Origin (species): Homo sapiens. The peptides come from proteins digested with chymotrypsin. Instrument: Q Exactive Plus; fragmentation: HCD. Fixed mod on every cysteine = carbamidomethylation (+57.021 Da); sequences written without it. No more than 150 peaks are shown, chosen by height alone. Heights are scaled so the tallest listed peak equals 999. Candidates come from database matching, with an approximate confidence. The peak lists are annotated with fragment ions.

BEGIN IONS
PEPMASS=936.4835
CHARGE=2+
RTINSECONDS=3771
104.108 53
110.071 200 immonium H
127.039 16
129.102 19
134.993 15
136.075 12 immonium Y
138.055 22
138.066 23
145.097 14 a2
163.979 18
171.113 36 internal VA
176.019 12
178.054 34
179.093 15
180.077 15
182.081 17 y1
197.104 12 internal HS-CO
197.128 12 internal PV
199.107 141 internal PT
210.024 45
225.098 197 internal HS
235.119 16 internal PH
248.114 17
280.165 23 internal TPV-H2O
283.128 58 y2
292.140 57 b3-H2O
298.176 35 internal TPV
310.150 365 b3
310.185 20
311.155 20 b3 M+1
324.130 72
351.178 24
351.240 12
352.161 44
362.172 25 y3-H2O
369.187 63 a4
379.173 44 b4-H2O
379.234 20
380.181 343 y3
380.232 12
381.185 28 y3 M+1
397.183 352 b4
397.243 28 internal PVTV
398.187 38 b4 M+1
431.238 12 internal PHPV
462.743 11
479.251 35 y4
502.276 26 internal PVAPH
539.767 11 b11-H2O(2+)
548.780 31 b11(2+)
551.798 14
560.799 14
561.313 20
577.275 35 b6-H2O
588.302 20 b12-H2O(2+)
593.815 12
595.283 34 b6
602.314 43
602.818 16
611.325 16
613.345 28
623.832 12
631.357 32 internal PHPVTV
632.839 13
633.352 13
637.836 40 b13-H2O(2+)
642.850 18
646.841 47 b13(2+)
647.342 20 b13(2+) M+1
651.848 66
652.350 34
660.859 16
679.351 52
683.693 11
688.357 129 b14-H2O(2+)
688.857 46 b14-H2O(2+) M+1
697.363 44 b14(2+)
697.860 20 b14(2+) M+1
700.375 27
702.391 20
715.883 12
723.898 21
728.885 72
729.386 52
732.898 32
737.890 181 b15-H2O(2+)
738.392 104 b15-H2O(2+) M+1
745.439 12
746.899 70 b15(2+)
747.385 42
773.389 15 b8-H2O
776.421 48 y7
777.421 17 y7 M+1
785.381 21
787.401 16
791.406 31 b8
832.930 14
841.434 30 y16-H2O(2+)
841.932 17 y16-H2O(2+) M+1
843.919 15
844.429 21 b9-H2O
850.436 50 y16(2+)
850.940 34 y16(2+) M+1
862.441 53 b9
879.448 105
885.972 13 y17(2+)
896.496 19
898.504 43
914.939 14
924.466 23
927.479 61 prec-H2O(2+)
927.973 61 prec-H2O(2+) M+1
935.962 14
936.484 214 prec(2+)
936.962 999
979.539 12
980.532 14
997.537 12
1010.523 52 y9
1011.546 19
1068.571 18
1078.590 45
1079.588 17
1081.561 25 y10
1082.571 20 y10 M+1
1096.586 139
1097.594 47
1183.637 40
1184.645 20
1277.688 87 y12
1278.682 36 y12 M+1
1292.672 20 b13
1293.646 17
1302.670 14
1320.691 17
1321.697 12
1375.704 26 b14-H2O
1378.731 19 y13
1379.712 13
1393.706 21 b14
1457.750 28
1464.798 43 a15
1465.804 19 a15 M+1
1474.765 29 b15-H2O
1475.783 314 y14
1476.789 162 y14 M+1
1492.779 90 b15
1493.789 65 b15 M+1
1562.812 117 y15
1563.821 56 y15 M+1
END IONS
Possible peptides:
* TAHSPTPVAPHPVTVPTY, probability 99%
Mass error: -2.8 ppm; Intensity explained: 62%; Cleavages seen: 14 of 17; Protein: Myelin-associated neurite-outgrowth inhibitor (FAM168B, A1KXE4); Taxon: Homo sapiens; Neutral mass: 1870.952 Da; Residues the ladder does not order: P7-V8, P10-H11, P12-V13